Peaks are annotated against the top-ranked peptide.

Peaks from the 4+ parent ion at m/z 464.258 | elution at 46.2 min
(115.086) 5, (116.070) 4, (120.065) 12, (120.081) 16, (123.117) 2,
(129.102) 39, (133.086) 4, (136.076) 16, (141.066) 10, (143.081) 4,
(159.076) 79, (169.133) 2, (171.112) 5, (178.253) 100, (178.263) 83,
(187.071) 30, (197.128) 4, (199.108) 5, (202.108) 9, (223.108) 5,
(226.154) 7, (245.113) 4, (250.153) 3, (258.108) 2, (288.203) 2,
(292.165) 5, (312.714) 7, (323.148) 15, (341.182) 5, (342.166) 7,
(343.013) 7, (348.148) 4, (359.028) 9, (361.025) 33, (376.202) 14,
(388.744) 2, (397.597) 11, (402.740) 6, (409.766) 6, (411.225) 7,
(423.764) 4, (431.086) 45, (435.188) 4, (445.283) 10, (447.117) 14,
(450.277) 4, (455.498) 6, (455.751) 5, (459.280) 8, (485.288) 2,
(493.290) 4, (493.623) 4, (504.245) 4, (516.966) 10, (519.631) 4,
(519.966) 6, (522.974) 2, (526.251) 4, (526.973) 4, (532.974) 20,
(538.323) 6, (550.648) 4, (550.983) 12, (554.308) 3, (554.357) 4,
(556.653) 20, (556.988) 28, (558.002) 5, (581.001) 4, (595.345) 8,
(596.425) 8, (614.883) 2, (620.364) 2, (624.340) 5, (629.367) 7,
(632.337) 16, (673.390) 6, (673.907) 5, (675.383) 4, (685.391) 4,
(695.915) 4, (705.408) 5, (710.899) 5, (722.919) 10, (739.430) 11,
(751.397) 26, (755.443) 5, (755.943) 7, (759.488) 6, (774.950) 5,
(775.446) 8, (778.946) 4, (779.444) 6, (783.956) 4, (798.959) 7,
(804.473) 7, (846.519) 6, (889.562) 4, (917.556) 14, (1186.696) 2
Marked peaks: 159.076 (a2), 187.071 (b2), 556.988 (y14+++ iso1), 751.397 (y6), 532.974 (y13+++), 556.653 (y14+++), 632.337 (int(PKDYK)), 136.076 (Imm-Y), 376.202 (y6++), 120.065 (y1), 798.959 (y13++), 411.225 (y3), 755.943 (y12++ iso1), 341.182 (int(PKD)), 673.907 (y11++), 755.443 (y12++), 504.245 (int(PKDY)), 526.251 (y4), 116.070 (y2-NH3++), 258.108 (b3)
Top hit: DAASYVRKVIPKDYKT
How sure: 99%
Mods: none; Theoretical neutral mass: 1853.0047 Da; Bonds covered: 8 of 15; Stretches of unproven order: D1-A2, V6-I10, P11-K12, Y14-K15

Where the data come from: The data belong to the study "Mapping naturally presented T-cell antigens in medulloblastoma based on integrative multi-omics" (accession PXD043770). organism=Homo sapiens. The sample: material: brain tumor tissue; clinical group: medulloblastoma; extract: HLA class II immunoprecipitation (Tü39 and L243). The analysis was done without digesting the sample with a protease. Spectra from Orbitrap Fusion Lumos, fragmentation method HCD.